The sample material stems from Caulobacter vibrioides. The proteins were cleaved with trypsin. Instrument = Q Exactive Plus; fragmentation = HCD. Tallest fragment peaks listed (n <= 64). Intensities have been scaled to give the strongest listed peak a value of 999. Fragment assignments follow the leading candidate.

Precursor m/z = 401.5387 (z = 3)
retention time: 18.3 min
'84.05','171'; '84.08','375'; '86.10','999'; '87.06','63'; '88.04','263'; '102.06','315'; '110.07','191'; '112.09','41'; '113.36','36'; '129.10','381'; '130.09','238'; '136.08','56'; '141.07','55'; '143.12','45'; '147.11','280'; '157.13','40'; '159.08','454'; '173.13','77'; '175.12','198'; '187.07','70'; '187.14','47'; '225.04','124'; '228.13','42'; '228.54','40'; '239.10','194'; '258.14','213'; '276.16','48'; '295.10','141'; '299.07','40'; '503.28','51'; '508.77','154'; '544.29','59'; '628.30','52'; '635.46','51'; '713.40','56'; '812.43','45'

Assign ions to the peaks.
- 147.11: y1
- 276.16: y2
- 503.28: y4
- 508.77: y8²⁺
- 544.29: y9²⁺
- 187.07: b2
- 129.10: y1-H2O
- 130.09: y1-NH3
- 258.14: y2-H2O
- 88.04: a1
- 159.08: a2
- 228.13: internal NL
- 84.05: imm. E-H2O
- 84.08: imm. K-NH3
- 86.10: imm. L/I
- 87.06: imm. N
- 102.06: imm. E
- 112.09: imm. R-NH3

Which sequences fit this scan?
DADRLENLEK, almost certain, 99%

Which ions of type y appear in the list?
y1, y2, y4, y8 and y9.

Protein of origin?
Exodeoxyribonuclease 7 large subunit (xseA, B8GYM1), residues 413 to 422.